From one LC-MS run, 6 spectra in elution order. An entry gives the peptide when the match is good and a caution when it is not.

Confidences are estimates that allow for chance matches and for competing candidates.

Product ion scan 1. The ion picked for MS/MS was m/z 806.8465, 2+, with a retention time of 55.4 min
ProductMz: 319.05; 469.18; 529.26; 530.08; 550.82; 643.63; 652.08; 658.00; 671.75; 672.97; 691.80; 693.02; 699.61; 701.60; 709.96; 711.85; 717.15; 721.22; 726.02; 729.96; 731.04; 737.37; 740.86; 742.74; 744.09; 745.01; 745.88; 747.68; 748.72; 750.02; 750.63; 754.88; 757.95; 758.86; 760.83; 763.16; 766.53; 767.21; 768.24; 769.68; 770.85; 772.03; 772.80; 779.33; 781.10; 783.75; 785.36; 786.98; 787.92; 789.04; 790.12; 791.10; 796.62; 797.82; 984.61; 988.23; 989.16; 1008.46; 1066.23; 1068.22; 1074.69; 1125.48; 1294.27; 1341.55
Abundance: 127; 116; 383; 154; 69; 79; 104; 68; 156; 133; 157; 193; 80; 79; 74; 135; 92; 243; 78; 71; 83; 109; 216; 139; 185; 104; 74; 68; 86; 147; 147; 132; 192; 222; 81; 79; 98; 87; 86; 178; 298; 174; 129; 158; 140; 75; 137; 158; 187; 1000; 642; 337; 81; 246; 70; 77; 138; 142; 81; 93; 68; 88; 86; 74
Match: (cam)-DVDTHYYDLDGSR
Reliability: fairly confident
Not ruled out: none in contention
Mods: carbamidomethylation on the N-terminus | Cleavages seen: 4 of 12 | Order not fixed by the main ion series: D1-V2, D3-T4, H5-D8, L9-D10, G11-R13
What each peak is:
- y5-H2O, 529.26
- prec-H2O²⁺, 797.82
- y5-H2O M+1, 530.08
- y3, 319.05
- y9, 1125.48
- b8, 1066.23
- y11, 1341.55

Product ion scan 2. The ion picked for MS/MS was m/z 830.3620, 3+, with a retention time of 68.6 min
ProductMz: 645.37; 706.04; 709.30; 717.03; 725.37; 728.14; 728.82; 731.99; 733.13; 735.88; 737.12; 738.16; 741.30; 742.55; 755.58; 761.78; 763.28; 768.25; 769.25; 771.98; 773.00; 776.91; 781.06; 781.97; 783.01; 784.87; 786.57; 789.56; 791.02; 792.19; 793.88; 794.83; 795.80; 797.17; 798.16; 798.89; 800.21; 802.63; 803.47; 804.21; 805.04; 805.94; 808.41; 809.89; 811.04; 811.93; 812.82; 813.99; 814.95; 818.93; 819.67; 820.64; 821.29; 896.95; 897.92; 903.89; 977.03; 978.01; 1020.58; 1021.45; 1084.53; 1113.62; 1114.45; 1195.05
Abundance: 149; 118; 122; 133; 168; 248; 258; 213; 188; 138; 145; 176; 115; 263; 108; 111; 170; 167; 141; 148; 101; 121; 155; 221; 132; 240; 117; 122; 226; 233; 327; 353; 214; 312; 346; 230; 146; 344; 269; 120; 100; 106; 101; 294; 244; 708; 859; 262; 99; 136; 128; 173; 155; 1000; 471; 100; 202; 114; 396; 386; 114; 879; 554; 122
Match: VYGESC(cam)PVFC(cam)PSHYSPVC(cam)GASK via the M+1 peak
Reliability: fairly confident
Not ruled out: none in contention
Mods: carbamidomethylation on C6, carbamidomethylation on C10 and carbamidomethylation on C18 | Cleavages seen: 8 of 21 | Order not fixed by the main ion series: G3-E4, P7-V8, P11-K22
What each peak is:
- y16²⁺, 896.95
- y20²⁺, 1113.62
- y18²⁺, 1020.58
- y21³⁺, 797.17
- y14²⁺, 798.89
- y17²⁺, 977.03
- y13²⁺, 725.37
- y12²⁺, 645.37
- y21²⁺, 1195.05

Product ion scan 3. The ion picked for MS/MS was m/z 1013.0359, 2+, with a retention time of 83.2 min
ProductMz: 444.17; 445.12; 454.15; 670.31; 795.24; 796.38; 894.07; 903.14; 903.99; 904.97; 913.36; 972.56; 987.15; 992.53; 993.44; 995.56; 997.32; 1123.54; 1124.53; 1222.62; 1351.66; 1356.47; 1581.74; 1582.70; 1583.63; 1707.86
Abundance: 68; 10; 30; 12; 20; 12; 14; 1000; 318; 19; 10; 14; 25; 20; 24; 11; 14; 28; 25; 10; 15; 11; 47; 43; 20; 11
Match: GYPPSGDEVIPGSVLLPATR
Reliability: fairly confident
Not ruled out: none in contention
Mods: none | Cleavages seen: 5 of 19 | Specificity: one end was not made by the enzyme | Order not fixed by the main ion series: G1-Y2, P3-V9, I10-P11, G12-V14, P17-R20
What each peak is:
- y18²⁺, 903.14
- y4, 444.17
- b16, 1581.74
- b16 M+1, 1582.70
- y11, 1123.54
- y11 M+1, 1124.53
- y10-NH3, 993.44
- y10-H2O, 992.53
- b10-H2O, 997.32
- y6, 670.31
- y9, 913.36
- y4 M+1, 445.12

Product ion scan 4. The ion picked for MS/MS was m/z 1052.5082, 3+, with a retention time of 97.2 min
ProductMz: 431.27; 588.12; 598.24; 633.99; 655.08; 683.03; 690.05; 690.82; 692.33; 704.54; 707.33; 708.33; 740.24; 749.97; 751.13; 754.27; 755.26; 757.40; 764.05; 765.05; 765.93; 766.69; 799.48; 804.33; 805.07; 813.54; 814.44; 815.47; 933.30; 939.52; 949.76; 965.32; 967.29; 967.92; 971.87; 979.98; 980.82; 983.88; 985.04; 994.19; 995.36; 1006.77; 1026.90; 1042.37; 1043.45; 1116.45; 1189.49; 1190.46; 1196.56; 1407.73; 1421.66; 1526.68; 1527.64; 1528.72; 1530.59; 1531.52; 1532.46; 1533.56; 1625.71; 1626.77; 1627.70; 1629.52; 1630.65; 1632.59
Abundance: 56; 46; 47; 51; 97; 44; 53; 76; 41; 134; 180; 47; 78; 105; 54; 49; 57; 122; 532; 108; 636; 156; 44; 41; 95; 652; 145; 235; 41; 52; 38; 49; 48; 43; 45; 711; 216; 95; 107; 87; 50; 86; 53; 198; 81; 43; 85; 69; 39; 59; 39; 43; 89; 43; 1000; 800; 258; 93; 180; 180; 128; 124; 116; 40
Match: FAPPPPKSEFDSLIVPDEFPYEETFEK
Reliability: tentative
Not ruled out: none in contention
What each peak is:
- y12, 1530.59
- y12 M+1, 1531.52
- y25³⁺, 979.98
- b15²⁺, 813.54
- y12²⁺, 765.93
- b14²⁺, 764.05
- y13²⁺, 815.47
- y8, 1042.37
- b15 M+1, 1626.77
- b13²⁺ or a7, 707.33
- b15, 1625.71
- y13, 1629.52
- y13 M+1, 1630.65
- b18²⁺, 983.88
- y9, 1189.49
- y8 M+1, 1043.45
- y9 M+1, 1190.46
- y16²⁺, 971.87
- b14, 1526.68
- b9-H2O, 933.30
- b11-NH3, 1196.56

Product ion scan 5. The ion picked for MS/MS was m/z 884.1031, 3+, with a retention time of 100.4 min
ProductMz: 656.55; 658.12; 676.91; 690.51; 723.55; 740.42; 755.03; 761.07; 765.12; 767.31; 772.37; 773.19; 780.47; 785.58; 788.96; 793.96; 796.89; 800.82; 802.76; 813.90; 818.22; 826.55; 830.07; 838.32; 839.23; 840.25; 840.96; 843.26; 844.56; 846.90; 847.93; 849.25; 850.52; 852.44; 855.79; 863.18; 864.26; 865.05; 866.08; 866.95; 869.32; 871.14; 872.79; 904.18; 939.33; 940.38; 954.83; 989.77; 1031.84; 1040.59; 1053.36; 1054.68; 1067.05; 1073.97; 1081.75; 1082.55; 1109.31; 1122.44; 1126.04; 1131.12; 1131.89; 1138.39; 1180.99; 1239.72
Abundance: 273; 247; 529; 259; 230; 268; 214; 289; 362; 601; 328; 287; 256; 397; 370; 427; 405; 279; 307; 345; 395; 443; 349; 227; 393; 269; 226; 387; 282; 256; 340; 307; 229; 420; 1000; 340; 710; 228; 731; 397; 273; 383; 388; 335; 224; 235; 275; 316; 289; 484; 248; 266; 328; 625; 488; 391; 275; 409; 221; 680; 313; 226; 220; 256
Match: VTVTDRPGGMAELC(cam)GMMANLGVTLR via the M+1 peak
Reliability: confident
Not ruled out: none in contention
Mods: carbamidomethylation on C14 | Cleavages seen: 8 of 24 | Order not fixed by the main ion series: V1-R6, P7-G8, G9-M16, N19-L20, T23-R25
What each peak is:
- b22²⁺, 1131.12
- b21²⁺, 1081.75
- b8, 826.55
- y8, 843.26
- b17²⁺, 904.18
- y7, 772.37
- y19²⁺, 989.77
- b20²⁺, 1053.36
- b16²⁺, 838.32
- b18²⁺, 939.33

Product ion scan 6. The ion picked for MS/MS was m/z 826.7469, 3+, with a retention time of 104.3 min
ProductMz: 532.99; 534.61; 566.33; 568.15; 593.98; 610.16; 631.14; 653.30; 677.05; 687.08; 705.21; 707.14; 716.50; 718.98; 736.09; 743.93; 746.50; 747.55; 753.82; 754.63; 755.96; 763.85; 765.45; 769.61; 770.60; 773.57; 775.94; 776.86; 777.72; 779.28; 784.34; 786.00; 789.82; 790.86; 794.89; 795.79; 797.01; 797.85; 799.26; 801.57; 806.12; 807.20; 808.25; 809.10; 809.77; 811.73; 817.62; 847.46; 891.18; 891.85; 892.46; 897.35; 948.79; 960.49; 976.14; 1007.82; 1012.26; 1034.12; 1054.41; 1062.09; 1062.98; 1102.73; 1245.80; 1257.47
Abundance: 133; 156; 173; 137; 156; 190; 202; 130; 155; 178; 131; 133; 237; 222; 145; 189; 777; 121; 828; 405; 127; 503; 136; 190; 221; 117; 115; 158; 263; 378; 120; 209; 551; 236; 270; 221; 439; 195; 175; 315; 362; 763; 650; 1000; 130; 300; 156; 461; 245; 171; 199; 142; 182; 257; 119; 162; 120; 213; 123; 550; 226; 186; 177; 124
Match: GIAIGNGLIDPLSMLHYTEFC(cam)R via the M+1 peak
Reliability: doubtful
Not ruled out: none in contention
What each peak is:
- y18²⁺, 1062.09
- y12²⁺, 777.72
- b7-NH3, 566.33
- b14²⁺, 677.05
- b12²⁺, 568.15
- y7, 1012.26

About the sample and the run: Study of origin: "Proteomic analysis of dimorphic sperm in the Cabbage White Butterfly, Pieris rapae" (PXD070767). Sample: Pieris rapae rapae. The study characterizes the sperm proteome of the Cabbage White butterfly, comparing fertilizing eupyrene sperm with anucleate apyrene sperm. Sperm morphs were separated by panning from wild-caught adult males, pooled three males per biological replicate (six per morph), and analyzed label-free with technical replicates. Conditions of this sample: health: wild-caught adult male. The protease here was trypsin. Spectra from Orbitrap Fusion Lumos, fragmentation method CID. Low-resolution MS/MS; allow 0.5 m/z on fragment masses.